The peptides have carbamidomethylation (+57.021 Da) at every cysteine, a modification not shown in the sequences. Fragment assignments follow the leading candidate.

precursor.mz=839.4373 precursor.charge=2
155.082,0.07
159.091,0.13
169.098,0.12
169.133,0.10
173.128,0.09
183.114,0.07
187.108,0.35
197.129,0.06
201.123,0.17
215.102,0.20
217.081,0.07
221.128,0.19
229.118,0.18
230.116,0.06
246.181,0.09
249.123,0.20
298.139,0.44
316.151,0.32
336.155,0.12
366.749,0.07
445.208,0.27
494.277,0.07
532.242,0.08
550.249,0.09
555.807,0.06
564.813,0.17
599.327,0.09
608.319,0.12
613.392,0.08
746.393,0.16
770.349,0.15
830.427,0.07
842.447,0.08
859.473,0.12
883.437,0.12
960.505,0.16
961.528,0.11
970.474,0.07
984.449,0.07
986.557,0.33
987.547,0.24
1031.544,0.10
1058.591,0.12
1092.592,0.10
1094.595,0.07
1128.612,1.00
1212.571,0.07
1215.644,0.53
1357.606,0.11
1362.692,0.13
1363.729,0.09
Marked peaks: 246.181 y2 | 746.393 y6 | 859.473 y7 | 1031.544 y9 | 1128.612 y10 | 564.813 y10++ | 1215.644 y11 | 608.319 y11++ | 1362.692 y12 | 215.102 b2 | 316.151 b3 | 550.249 b5 | 842.447 y7-NH3 | 555.807 y10-H2O++ | 599.327 y11-H2O++ | 298.139 b3-H2O | 445.208 b4-H2O | 532.242 b5-H2O | 187.108 a2 | 830.427 parent-H2O++ | 169.098 internal-PA | 173.128 internal-VT-CO | 183.114 internal-VT-H2O | 201.123 internal-VT | 221.128 internal-TF-CO | 249.123 internal-TF | 336.155 internal-TFS
Possible peptides:
- DVTFSPATIEEELVK, 90%
Molecular formula: C75H120N16O27; Theoretical neutral mass: 1676.8509 Da; Mass error: +5.5 ppm; Intensity explained: 67%; Bonds covered: 8 of 14; Observed mass: 1676.860 Da; Order taken from the database: D1-V2, A7-T8, E10-L13, V14-K15

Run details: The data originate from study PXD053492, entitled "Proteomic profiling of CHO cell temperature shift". The analysed material came from Cricetulus griseus. Experimental condition: strain: CHO-K1 (monoclonal antibody producing); material: cells; medium: SFM-II; treatment: temperature shift to 31 °C. The digesting enzyme was trypsin. Acquisition details: instrument Orbitrap Eclipse, fragmentation HCD.